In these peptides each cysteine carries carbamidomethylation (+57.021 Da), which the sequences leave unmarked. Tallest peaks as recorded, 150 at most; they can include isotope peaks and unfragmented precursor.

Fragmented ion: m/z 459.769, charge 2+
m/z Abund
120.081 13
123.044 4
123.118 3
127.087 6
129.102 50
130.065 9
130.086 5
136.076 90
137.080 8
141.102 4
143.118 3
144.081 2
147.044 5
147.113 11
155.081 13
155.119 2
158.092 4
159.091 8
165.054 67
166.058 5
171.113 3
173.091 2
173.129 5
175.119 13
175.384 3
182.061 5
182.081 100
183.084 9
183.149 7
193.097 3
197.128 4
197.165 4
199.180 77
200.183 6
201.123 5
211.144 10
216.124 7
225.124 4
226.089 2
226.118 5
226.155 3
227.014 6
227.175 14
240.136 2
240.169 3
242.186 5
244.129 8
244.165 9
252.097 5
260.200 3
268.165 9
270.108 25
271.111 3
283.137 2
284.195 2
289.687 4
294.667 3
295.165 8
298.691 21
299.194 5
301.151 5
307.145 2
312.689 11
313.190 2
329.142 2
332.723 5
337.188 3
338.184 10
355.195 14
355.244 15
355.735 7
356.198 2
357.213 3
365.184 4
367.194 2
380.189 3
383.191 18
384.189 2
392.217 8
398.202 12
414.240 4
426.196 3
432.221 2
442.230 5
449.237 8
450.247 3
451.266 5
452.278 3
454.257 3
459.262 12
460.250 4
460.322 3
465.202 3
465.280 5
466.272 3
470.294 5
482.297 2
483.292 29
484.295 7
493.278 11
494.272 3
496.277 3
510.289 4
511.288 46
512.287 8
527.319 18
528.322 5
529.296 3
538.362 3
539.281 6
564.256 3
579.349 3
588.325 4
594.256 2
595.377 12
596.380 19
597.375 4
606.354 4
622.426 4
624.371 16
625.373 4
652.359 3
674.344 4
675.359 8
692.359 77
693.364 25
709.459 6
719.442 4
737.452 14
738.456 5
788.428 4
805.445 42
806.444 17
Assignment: LLKDGPLY
ID confidence: 99%
Chemical formula: C44H71N9O12; Calculated mass: 917.5222 Da; Intensity explained: 53%; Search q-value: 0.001; Protein: Histone acetyltransferase KAT6A (KAT6A, Q92794); Residues: 160-167; Specificity: one end was not made by the enzyme; Order not fixed by the main ion series: K3-D4
Identified fragments:
int. GP-CO: 127.087
imm Y: 136.076
imm Y isotope: 137.080
int. GP: 155.081
y1: 182.081
y1 isotope: 183.084
int. PL-CO: 183.149
a2: 199.180
a2 isotope: 200.183
int. PL: 211.144
b2: 227.175
int. LK: 242.186
int. KD: 244.129
int. GPL: 268.165
int. DGP: 270.108
int. DGP isotope: 271.111
y2: 295.165
int. KDG: 301.151
b6++: 312.689
b6++ isotope: 313.190
int. LKD: 357.213
int. DGPL: 383.191
y3: 392.217
int. KDGP: 398.202
y4: 449.237
b4: 470.294
b5-NH3: 510.289
b5: 527.319
b5 isotope: 528.322
b6-H2O: 606.354
b6: 624.371
b6 isotope: 625.373
y6-H2O: 674.344
y6: 692.359
y6 isotope: 693.364
a7: 709.459
b7-H2O: 719.442
b7: 737.452
b7 isotope: 738.456
y7: 805.445
y7 isotope: 806.444

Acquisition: The sample analysed here came from Homo sapiens. Peptides were generated by digestion with trypsin. The instrument was Orbitrap Exploris 480, and the fragmentation method was HCD.